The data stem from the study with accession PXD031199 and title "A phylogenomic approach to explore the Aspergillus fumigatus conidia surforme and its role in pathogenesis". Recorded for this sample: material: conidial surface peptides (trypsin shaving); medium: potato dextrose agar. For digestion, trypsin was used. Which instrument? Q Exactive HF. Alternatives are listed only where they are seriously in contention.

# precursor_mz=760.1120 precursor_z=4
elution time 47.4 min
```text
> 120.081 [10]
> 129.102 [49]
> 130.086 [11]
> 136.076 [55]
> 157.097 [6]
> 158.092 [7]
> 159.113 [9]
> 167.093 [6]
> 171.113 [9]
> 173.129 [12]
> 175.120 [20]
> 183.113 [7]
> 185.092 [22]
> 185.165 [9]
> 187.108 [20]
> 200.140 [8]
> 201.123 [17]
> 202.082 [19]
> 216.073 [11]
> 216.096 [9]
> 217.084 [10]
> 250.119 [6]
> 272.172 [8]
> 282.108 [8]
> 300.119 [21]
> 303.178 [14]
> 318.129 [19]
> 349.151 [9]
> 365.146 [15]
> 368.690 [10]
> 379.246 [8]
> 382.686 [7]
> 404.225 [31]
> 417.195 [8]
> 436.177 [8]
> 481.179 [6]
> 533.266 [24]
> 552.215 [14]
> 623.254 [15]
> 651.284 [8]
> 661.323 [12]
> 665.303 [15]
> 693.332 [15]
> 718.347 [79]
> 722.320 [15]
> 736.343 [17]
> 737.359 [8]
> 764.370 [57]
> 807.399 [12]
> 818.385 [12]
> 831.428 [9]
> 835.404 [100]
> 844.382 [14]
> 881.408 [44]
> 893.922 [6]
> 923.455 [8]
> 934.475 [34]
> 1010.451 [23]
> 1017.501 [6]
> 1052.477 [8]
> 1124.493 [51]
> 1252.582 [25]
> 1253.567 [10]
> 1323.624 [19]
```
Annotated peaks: 175.120 y1 | 303.178 y3 | 404.225 y4 | 533.266 y5 | 661.323 y6 | 718.347 y7 | 881.408 y8 | 1010.451 y9 | 1124.493 y10 | 1252.582 y11 | 1323.624 y12 | 844.382 y15++ | 893.922 y16++ | 1052.477 y19++ | 693.332 b7 | 764.370 b8 | 382.686 b8++ | 835.404 b9 | 934.475 b10 | 158.092 y1-NH3 | 818.385 b9-NH3 | 1017.501 b11-H2O | 185.165 a2 | 159.113 internal VS-CO | 171.113 internal IG | 173.129 internal VT-CO | 183.113 internal VT-H2O | 187.108 internal VS | 200.140 internal AK | 201.123 internal VT | 202.082 internal SN | 217.084 internal TD | 300.119 internal TTD-H2O | 318.129 internal TTD | 349.151 internal NYA | 365.146 internal SNY | 417.195 internal VTTD | 136.076 Imm-Y
Peptide call: VIGHGDNAAVTTDVSNYAKNEYGQETGAR, secure, 99%
Modified residues: none
Cleavages seen: 17 of 28
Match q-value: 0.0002
Order not shown by the fragments: V1-N7, T11-D13, S15-Y17, G27-A28